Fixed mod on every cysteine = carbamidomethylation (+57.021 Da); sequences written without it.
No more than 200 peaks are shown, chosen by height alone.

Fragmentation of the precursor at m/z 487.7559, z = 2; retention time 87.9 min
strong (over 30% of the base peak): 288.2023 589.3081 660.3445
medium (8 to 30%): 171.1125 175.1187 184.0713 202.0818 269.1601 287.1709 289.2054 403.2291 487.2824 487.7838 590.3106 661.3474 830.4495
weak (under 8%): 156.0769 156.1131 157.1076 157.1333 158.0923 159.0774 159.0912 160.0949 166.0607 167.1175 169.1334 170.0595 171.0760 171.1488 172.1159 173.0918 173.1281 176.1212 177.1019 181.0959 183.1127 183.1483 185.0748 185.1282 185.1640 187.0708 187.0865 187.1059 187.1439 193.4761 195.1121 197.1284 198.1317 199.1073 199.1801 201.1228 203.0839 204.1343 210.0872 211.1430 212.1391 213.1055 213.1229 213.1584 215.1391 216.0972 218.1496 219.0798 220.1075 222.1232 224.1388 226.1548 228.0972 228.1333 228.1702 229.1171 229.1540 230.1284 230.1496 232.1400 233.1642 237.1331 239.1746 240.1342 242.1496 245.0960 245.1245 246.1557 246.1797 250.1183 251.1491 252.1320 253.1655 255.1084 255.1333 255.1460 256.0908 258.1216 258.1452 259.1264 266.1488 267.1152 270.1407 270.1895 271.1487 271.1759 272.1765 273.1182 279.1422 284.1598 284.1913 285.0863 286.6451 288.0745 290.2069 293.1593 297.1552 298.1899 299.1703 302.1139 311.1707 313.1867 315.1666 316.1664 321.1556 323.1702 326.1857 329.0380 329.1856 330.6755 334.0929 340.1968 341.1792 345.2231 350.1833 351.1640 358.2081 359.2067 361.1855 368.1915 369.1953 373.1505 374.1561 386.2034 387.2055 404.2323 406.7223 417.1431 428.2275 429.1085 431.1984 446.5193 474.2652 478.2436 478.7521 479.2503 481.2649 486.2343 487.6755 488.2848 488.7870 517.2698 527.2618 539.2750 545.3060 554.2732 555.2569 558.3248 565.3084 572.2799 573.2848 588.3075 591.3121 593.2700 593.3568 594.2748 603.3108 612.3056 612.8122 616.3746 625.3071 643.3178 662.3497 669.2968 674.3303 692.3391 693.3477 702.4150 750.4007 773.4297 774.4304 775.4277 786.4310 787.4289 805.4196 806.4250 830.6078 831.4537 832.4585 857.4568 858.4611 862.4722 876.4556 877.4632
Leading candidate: GSGLAWDLR (prob. 99%)
Modified residues: none
Calculated mass: 973.4981 Da
Share of listed intensity explained: 75%
Cleavages seen: 7 of 8
Taxon: Ruegeria pomeroyi
Order not fixed by the main ion series: G1-S2
Assigned peaks: 288.2023 = y2 | 660.3445 = y5 | 589.3081 = y4 | 661.3474 = y5 13C | 184.0713 = b3-H2O | 175.1187 = y1 | 830.4495 = y7 | 287.1709 = a4 | 403.2291 = y3 | 171.1125 = internal GL | 289.2054 = y2 13C | 590.3106 = y4 13C | 202.0818 = b3 | 831.4537 = y7 13C | 773.4297 = y6 | 159.0912 = immonium W | 358.2081 = a5 | 373.1505 = internal AWD | 271.1759 = y2-NH3 | 386.2034 = b5 | 185.1282 = internal LA | 158.0923 = y1-NH3 | 157.1333 = internal LA-CO | 201.1228 = internal DL-CO | 368.1915 = b5-H2O | 258.1216 = internal AW | 315.1666 = b4 | 662.3497 = y5 13C2 | 404.2323 = y3 13C | 242.1496 = internal GLA | 297.1552 = b4-H2O | 774.4304 = y6 13C | 302.1139 = internal WD | 229.1171 = internal DL | 572.2799 = b6 | 240.1342 = internal SGL-H2O | 258.1452 = internal SGL | 230.1284 = internal AW-CO | 643.3178 = y5-NH3 | 286.6451 = y4-NH3++ | 478.7521 = prec-H2O++ | 479.2503 = prec-H2O++ 13C | 832.4585 = y7 13C2 | 330.6755 = y5++ | 591.3121 = y4 13C2 | 272.1765 = y2-NH3 13C | 290.2069 = y2 13C2 | 176.1212 = y1 13C | 486.2343 = internal LAWD | 369.1953 = b5-H2O 13C | 387.2055 = b5 13C | 775.4277 = y6 13C2 | 157.1076 = y1-H2O | 185.0748 = b3-H2O 13C | 406.7223 = y7-H2O++ | 172.1159 = internal GL 13C | 428.2275 = internal GLAW | 573.2848 = b6 13C | 160.0949 = immonium W 13C | 554.2732 = b6-H2O | 669.2968 = b7-H2O | 270.1895 = y2-H2O | 203.0839 = b3 13C | 374.1561 = internal AWD 13C | 259.1264 = internal AW 13C

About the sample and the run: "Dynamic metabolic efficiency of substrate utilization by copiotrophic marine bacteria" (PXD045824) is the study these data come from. The study's record names Alteromonas macleodii and Ruegeria pomeroyi DSS-3. Sample details: strain: DSS-3; material: cells; medium: acetate. Digested with trypsin. Tandem mass spectra were obtained on Orbitrap Fusion.